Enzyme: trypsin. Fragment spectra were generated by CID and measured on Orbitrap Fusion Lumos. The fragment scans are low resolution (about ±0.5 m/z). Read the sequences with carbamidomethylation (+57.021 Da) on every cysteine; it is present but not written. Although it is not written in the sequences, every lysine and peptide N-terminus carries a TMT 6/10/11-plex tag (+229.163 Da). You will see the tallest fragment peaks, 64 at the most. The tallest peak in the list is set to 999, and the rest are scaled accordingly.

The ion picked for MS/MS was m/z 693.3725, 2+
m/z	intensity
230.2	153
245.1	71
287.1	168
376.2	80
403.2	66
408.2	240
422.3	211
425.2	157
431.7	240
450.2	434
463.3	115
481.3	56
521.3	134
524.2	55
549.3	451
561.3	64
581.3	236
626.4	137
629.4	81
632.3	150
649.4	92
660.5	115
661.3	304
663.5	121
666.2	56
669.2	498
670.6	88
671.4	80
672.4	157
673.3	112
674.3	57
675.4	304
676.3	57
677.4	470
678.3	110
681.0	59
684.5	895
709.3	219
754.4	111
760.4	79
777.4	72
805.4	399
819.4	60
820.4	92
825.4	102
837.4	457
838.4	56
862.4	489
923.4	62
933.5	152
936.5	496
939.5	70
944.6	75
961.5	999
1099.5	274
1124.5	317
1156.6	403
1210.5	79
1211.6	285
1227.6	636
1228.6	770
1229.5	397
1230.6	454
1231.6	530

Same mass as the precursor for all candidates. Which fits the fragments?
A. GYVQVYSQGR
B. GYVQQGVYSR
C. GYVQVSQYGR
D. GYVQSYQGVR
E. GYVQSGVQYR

B = GYVQQGVYSR. Matched fragment ions of the b and y series: 10 for A, 16 for B, 9 for C, 9 for D and 9 for E.

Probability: 99%
Fragment ions: 245.1 is y2-NH3; 287.1 is b1; 408.2 is y3-NH3; 422.3 is a2; 425.2 is y3; 450.2 is b2; 521.3 is a3; 524.2 is y4; 549.3 is b3; 581.3 is y5; 649.4 is a4; 677.4 is b4; 678.3 is b4 isotope; 684.5 is precursor-H2O^2+; 709.3 is y6; 777.4 is a5; 805.4 is b5; 819.4 is y7-H2O; 820.4 is y7-NH3; 837.4 is y7; 838.4 is y7 isotope; 862.4 is b6; 933.5 is a7; 936.5 is y8; 944.6 is b7-NH3; 961.5 is b7; 1099.5 is y9; 1124.5 is b8; 1211.6 is b9